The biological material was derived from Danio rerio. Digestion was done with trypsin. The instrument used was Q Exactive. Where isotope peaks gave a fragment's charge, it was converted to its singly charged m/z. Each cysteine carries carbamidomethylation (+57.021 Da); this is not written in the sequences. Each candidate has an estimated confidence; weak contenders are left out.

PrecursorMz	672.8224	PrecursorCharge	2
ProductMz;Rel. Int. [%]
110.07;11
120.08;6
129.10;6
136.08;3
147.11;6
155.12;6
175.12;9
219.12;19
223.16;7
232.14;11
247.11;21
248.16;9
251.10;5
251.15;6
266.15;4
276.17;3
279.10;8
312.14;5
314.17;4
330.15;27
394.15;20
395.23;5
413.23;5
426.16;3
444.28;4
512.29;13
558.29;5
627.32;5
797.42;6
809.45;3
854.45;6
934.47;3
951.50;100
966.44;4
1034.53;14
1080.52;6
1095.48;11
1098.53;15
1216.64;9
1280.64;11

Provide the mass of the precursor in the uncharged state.
(m/z − 1.00728) × 2 = 1343.630 Da.

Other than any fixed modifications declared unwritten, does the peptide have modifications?
Yes, it has oxidation on M1 and oxidation on M3.

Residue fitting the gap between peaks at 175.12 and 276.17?
The spacing comes out at 101.05. That corresponds to threonine (T), residue mass 101.05.

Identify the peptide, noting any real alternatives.
M[Oxidation]VM[Oxidation]PGGIDVHTR
Match confidence: almost certain
Also possible: nothing close

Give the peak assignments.
110.07 Imm-H; 175.12 y1; 219.12 a2; 247.11 b2; 276.17 y2; 330.15 b3-64; 394.15 b3; 413.23 y3; 512.29 y4; 627.32 y5; 797.42 y7; 854.45 y8; 934.47 y9-17; 951.50 y9; 1034.53 y10-64; 1080.52 y10-18; 1098.53 y10

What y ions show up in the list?
y1, y2, y3, y4, y5, y7, y8, y9 and y10.

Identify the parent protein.
Dihydropyrimidinase-related protein 2b isoform X1 (dpysl2b, A0AC58GKC7), residues 135 to 146.